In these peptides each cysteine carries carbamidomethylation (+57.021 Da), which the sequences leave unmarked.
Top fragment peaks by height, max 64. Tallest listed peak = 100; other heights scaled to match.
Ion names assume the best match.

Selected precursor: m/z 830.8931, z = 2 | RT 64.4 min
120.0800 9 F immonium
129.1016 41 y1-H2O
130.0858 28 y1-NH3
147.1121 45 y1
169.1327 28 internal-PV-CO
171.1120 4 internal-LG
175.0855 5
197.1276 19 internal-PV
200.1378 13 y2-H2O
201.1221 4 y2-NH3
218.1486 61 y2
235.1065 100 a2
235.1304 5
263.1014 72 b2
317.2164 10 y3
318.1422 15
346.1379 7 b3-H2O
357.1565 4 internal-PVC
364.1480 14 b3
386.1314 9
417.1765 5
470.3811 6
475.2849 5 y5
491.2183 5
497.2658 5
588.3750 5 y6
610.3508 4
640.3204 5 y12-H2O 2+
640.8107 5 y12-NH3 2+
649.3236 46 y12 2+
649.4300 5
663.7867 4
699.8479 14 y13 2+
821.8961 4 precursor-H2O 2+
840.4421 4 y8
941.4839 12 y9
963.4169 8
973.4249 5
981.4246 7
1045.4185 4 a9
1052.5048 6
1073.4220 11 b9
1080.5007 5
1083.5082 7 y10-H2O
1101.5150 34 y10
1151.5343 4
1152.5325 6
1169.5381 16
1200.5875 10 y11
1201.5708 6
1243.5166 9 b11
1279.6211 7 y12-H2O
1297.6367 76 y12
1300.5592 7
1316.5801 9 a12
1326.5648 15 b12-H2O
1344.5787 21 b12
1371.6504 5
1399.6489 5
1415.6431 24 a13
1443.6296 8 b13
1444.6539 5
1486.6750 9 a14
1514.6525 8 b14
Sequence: DFTPVCTTELGTVAK plus a sodium ion in place of a proton (+21.982 Da), site not determined
Confidence: 90%
From protein: Peroxiredoxin (bcp3, A0A0K2GCR5) | Protein positions: 40-54 | Species: Nitrospira moscoviensis

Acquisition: Derived from Nitrospira moscoviensis. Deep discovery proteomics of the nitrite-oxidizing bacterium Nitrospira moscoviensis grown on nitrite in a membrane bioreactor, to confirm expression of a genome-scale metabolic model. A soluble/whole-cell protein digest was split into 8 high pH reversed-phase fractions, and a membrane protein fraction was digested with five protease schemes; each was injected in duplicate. Sample details: run type: fraction series; strain: M-1; genome: NZ_CP011801.1; material: cells; medium: NOB mineral salts medium with nitrite; setting: membrane bioreactor, steady state; extract: soluble protein fraction, high pH reversed-phase fractionated; fraction: high pH fraction 4. Protein digestion was performed with trypsin. The instrument used was Q Exactive.